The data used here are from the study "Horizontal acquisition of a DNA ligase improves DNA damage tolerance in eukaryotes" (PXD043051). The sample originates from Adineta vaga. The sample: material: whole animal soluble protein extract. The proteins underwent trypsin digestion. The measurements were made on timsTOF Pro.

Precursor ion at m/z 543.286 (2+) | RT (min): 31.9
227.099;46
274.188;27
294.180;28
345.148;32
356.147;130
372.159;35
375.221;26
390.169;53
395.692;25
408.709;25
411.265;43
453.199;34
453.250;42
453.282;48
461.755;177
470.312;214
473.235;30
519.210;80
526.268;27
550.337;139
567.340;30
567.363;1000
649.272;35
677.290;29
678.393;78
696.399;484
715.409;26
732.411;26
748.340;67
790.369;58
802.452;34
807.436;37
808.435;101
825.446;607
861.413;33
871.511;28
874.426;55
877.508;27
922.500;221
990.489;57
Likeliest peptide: YPEEPPVVR (very strong)
Mods: none | Calculated monoisotopic mass: 1084.5553 Da | Bonds covered: 6 of 8 | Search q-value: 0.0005 | Residues whose order the peaks leave open: P6-V7, V8-R9
Peak annotations: 274.188 y2; 294.180 PPV internal; 356.147 PEE internal; 372.159 b3-H2O; 390.169 b3; 453.199 PEEP internal; 453.282 y4-NH3; 461.755 y8 2+; 470.312 y4; 519.210 b4; 550.337 y5-NH3; 567.363 y5; 678.393 y6-H2O; 696.399 y6; 807.436 y7-H2O; 825.446 y7; 922.500 y8